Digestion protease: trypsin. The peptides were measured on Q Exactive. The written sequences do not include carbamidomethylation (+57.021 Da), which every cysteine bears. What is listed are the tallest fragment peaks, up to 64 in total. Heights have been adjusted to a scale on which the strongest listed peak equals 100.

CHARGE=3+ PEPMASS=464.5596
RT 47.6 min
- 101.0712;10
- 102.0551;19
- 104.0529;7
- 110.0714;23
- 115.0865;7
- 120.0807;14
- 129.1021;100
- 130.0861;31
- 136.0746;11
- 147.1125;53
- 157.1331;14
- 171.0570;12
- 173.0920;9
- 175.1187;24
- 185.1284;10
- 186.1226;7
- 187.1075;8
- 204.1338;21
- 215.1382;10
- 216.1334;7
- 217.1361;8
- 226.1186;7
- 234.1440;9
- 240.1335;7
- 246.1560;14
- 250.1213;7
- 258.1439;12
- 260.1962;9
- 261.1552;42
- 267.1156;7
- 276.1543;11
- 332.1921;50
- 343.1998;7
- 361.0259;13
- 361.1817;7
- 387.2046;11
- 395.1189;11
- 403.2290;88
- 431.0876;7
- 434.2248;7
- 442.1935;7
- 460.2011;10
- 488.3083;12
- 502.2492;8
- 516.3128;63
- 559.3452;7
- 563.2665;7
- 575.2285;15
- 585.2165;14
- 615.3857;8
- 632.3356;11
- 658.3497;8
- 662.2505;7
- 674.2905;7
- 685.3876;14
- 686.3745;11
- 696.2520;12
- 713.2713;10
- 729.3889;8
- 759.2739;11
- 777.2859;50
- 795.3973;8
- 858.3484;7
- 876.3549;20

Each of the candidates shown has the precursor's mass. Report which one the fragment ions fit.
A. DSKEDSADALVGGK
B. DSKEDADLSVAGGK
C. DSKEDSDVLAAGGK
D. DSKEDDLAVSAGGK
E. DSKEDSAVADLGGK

Candidate C. A count of matched b and y ions gives 6 for A, 7 for B, 11 for C, 6 for D and 6 for E.

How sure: very strong
Ion assignments: {"102.0551": "imm. E", "129.1021": "y1-H2O", "130.0861": "y1-NH3", "147.1125": "y1", "157.1331": "internal-LA-CO", "185.1284": "internal-LA", "186.1226": "y2-H2O", "187.1075": "y2-NH3", "204.1338": "y2", "216.1334": "internal-SK", "240.1335": "internal-KE-H2O", "258.1439": "internal-KE", "261.1552": "y3", "332.1921": "y4", "403.2290": "y5", "442.1935": "b4-H2O", "460.2011": "b4", "516.3128": "y6", "575.2285": "b5", "615.3857": "y7", "759.2739": "b7-H2O", "777.2859": "b7", "858.3484": "b8-H2O", "876.3549": "b8"}